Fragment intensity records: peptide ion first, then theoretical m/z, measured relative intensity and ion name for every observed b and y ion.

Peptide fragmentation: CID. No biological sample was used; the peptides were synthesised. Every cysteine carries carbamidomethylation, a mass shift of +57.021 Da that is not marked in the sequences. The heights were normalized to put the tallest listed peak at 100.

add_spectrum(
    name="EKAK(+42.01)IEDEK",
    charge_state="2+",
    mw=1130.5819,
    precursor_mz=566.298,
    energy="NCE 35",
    msms=[(258.145, 55, "b2"), (260.616, 2, "y4++"), (276.155, 75, "y2"), (317.158, 5, "y5++"), (329.182, 7, "b3"), (371.211, 11, "b6++"), (391.182, 16, "y3"), (402.211, 7, "y6++"), (437.729, 8, "y7++"), (493.245, 8, "b8++"), (499.287, 26, "b4"), (501.777, 22, "y8++"), (520.225, 30, "y4"), (612.372, 6, "b5"), (633.309, 33, "y5"), (741.414, 9, "b6"), (803.415, 18, "y6"), (856.441, 100, "b7"), (874.452, 55, "y7"), (985.484, 30, "b8"), (1002.547, 22, "y8")]
)

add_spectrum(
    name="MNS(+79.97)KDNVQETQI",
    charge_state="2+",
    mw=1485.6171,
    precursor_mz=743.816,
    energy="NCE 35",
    msms=[(246.091, 4, "b2"), (260.160, 12, "y2"), (361.208, 15, "y3"), (385.631, 3, "b6++"), (413.089, 2, "b3"), (490.251, 15, "y4"), (499.194, 3, "b8++"), (537.775, 4, "y9++"), (541.184, 11, "b4"), (563.715, 12, "b9++"), (614.239, 12, "b10++"), (618.309, 69, "y5"), (621.274, 12, "y10++"), (656.211, 18, "b5"), (678.296, 100, "y11++"), (717.378, 28, "y6"), (770.254, 10, "b6"), (831.421, 6, "y7"), (869.322, 78, "b7"), (946.448, 1, "y8"), (997.381, 41, "b8"), (1074.543, 7, "y9"), (1126.423, 43, "b9"), (1227.471, 18, "b10"), (1241.541, 2, "y10")]
)

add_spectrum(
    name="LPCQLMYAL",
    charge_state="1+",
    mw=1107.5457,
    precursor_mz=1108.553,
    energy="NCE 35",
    msms=[(371.175, 2, "b3"), (499.233, 26, "b4"), (612.317, 13, "b5"), (738.385, 2, "y6"), (743.358, 33, "b6"), (898.416, 3, "y7"), (906.421, 66, "b7"), (977.458, 100, "b8"), (995.469, 8, "y8")]
)

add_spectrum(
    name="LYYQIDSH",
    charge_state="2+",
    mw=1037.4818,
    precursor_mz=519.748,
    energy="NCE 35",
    msms=[(243.109, 7, "y2"), (277.155, 32, "b2"), (358.136, 13, "y3"), (381.674, 12, "y6++"), (440.218, 8, "b3"), (463.206, 10, "y7++"), (471.220, 16, "y4"), (568.277, 7, "b4"), (599.278, 14, "y5"), (681.361, 7, "b5"), (762.342, 100, "y6"), (796.388, 5, "b6"), (925.405, 5, "y7")]
)

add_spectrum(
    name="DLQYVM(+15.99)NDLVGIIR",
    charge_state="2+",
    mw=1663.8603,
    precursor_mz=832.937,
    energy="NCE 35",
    msms=[(288.203, 7, "y2"), (357.177, 11, "b3"), (458.309, 7, "y4"), (520.240, 22, "b4"), (573.321, 48, "y10++"), (619.309, 24, "b5"), (654.853, 4, "y11++"), (718.882, 48, "y12++"), (766.344, 87, "b6"), (775.424, 4, "y13++"), (785.488, 4, "y7"), (899.531, 30, "y8"), (995.414, 17, "b8"), (1046.566, 70, "y9"), (1145.635, 37, "y10"), (1264.588, 100, "b11"), (1308.698, 39, "y11"), (1377.672, 61, "b12")]
)

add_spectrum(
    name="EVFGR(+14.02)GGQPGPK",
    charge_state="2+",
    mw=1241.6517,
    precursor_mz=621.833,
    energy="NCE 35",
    msms=[(229.118, 2, "b2"), (244.166, 15, "y2"), (301.187, 8, "y3"), (359.188, 1, "b7++"), (376.187, 1, "b3"), (398.240, 69, "y4"), (434.243, 4, "y9++"), (471.743, 2, "b9++"), (500.254, 3, "b10++"), (507.778, 20, "y10++"), (526.298, 1, "y5"), (548.780, 4, "b11++"), (557.312, 26, "y11++"), (583.320, 4, "y6"), (603.325, 18, "b5"), (640.341, 19, "y7"), (660.346, 2, "b6"), (717.368, 7, "b7"), (810.458, 1, "y8"), (845.426, 100, "b8"), (867.480, 4, "y9"), (942.479, 2, "b9"), (999.501, 32, "b10"), (1014.548, 6, "y10"), (1096.553, 2, "b11")]
)

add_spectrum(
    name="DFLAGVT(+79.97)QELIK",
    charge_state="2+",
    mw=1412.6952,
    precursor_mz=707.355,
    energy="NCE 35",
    msms=[(260.197, 10, "y2"), (263.103, 22, "b2"), (373.281, 20, "y3"), (376.187, 55, "b3"), (406.202, 3, "y6++"), (447.224, 21, "b4"), (455.736, 9, "y7++"), (484.247, 10, "y8++"), (502.324, 17, "y4"), (504.245, 19, "b5"), (519.765, 24, "y9++"), (576.307, 84, "y10++"), (603.314, 57, "b6"), (630.382, 14, "y5"), (649.841, 65, "y11++"), (784.328, 4, "b7"), (811.396, 69, "y6"), (910.465, 13, "y7"), (912.386, 10, "b8"), (967.486, 100, "y8"), (1038.523, 50, "y9"), (1041.429, 33, "b9"), (1151.607, 8, "y10"), (1154.513, 15, "b10"), (1267.597, 52, "b11")]
)

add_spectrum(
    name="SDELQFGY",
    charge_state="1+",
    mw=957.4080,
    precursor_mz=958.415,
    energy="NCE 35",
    msms=[(332.109, 11, "b3"), (386.171, 3, "y3"), (445.193, 21, "b4"), (514.230, 18, "y4"), (573.251, 43, "b5"), (627.314, 7, "y5"), (720.320, 100, "b6"), (756.356, 3, "y6"), (777.341, 55, "b7")]
)

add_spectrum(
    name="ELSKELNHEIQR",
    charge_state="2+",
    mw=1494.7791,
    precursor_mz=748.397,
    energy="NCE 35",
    msms=[(303.178, 12, "y2"), (416.262, 29, "y3"), (458.261, 6, "b4"), (519.770, 6, "y8++"), (545.304, 35, "y4"), (583.817, 41, "y9++"), (587.304, 12, "b5"), (627.333, 100, "y10++"), (682.363, 71, "y5"), (683.875, 47, "y11++"), (700.388, 12, "b6"), (796.406, 76, "y6"), (814.430, 6, "b7"), (909.490, 82, "y7"), (951.489, 18, "b8"), (1038.533, 82, "y8"), (1080.532, 18, "b9"), (1193.616, 12, "b10"), (1253.660, 12, "y10"), (1321.675, 12, "b11")]
)

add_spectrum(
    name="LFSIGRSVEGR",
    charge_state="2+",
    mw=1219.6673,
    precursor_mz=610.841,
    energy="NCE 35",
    msms=[(175.119, 2, "y1"), (232.140, 48, "y2"), (261.160, 7, "b2"), (348.192, 6, "b3"), (361.183, 3, "y3"), (380.707, 1, "y7++"), (437.249, 4, "y8++"), (460.251, 4, "y4"), (461.276, 1, "b4"), (480.765, 8, "y9++"), (518.297, 1, "b5"), (547.283, 17, "y5"), (554.299, 4, "y10++"), (674.398, 8, "b6"), (760.406, 2, "y7"), (761.430, 3, "b7"), (860.499, 7, "b8"), (960.522, 2, "y9"), (989.541, 100, "b9"), (1046.563, 10, "b10")]
)

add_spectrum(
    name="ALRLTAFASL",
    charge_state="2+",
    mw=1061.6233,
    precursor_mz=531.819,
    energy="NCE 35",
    msms=[(219.134, 25, "y2"), (278.184, 2, "b5++"), (290.171, 11, "y3"), (341.230, 4, "b3"), (387.237, 2, "b7++"), (422.756, 8, "b8++"), (437.239, 15, "y4"), (454.314, 11, "b4"), (466.272, 100, "b9++"), (496.300, 3, "y9++"), (508.277, 14, "y5"), (555.361, 8, "b5"), (609.324, 1, "y6"), (626.398, 16, "b6"), (722.408, 4, "y7"), (773.467, 29, "b7"), (844.504, 52, "b8"), (878.509, 5, "y8"), (931.536, 15, "b9")]
)

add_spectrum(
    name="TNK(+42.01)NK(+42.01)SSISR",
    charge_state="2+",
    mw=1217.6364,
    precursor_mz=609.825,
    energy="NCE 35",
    msms=[(175.119, 5, "y1"), (216.098, 7, "b2"), (262.151, 45, "y2"), (375.235, 41, "y3"), (386.203, 27, "b3"), (462.267, 60, "y4"), (500.246, 17, "b4"), (502.280, 100, "y8++"), (549.299, 82, "y5"), (559.302, 22, "y9++"), (670.352, 37, "b5"), (719.405, 37, "y6"), (757.384, 15, "b6"), (833.448, 80, "y7"), (844.416, 11, "b7"), (957.500, 17, "b8"), (1003.553, 39, "y8"), (1044.532, 9, "b9")]
)